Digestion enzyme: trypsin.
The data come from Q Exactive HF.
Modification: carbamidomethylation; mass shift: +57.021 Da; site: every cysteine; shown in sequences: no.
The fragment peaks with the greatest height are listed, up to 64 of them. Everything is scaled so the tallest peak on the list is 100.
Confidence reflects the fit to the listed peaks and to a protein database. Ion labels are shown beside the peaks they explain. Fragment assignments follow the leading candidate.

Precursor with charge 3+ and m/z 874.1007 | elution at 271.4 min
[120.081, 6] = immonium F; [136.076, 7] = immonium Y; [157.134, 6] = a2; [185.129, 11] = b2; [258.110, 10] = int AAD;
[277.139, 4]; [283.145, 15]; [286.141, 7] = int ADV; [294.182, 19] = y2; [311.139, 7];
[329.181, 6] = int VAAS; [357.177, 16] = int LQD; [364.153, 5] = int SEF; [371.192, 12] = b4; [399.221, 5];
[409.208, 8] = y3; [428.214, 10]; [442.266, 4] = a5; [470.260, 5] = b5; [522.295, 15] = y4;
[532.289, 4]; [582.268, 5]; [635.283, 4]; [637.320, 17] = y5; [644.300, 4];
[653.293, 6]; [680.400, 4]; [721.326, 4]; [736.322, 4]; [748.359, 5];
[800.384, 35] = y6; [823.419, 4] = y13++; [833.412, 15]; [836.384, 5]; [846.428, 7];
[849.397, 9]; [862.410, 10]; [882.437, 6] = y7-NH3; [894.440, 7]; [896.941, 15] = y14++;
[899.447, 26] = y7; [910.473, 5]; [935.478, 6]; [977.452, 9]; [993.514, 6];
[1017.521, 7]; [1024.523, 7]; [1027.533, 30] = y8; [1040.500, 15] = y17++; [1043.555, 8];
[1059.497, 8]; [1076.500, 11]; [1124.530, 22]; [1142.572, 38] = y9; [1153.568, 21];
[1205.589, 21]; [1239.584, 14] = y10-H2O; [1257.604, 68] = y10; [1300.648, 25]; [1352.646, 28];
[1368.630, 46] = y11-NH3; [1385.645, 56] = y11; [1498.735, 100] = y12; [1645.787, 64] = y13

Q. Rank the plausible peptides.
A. IAADVAASEFFLQDDKVYDLDFK
How sure: very strong
Not ruled out: none close

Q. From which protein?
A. Enolase 2 (ENO2, Q9BPL7, Toxoplasma gondii), residues 249 to 271.

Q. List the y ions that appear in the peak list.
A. y2, y3, y4, y5, y6, y7, y8, y9, y10, y11, y12, y13, y14 and y17.